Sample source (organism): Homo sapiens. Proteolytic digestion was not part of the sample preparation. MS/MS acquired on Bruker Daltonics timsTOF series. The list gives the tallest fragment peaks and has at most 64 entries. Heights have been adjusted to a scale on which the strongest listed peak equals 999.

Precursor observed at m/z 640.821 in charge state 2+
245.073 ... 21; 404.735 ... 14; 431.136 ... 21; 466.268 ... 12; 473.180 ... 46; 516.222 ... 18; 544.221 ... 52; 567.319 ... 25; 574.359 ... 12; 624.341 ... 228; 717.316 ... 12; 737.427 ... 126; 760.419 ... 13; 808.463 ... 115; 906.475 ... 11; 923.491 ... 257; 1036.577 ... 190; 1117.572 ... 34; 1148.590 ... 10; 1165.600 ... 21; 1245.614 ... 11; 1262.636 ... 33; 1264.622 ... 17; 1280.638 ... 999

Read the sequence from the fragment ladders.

A precursor at m/z 640.821 with charge 2+ means a neutral mass of 1279.627 Da.

The y-ion series, read from the C-terminus, with a start of 19.018 (water plus a proton):
y(n) 466.268: +447.250 = a stretch that the mass alone does not identify
y(n) 567.319: +101.051 = T
y(n) 624.341: +57.022 = G
y(n) 737.427: +113.086 = L/I
y(n) 808.463: +71.036 = A
y(n) 923.491: +115.028 = D
y(n) 1036.577: +113.086 = L/I
y(n) 1165.600: +129.023 = E
Gap from the last y ion to MH+: 115.03 = D

Start at 1.007 (a proton) and follow the b series from the N-terminus:
b2 245.073: +244.066 = a mass that would fit D + E
b4 473.180: +228.107 = a mass that would fit D + L/I, or E + V, or M + P
b5 544.221: +71.041 = A

Result: DELDALGT<447.250>, incomplete where a mass is shown. Mass does not tell L from I, so L stands for either.

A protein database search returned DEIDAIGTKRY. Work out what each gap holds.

KRY weighs 447.259, for the gap of 447.250.
The peptide's calculated mass is 1279.641 Da.

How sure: 99%
Assigned peaks: 1280.638: precursor, 923.491: y8, 624.341: y5, 1036.577: y9, 737.427: y6, 808.463: y7, 544.221: b5, 473.180: b4, 567.319: y4, 245.073: b2, 1165.600: y10, 516.222: a5, 404.735: y7²⁺, 466.268: y3, 906.475: y8-NH3, 1148.590: y10-NH3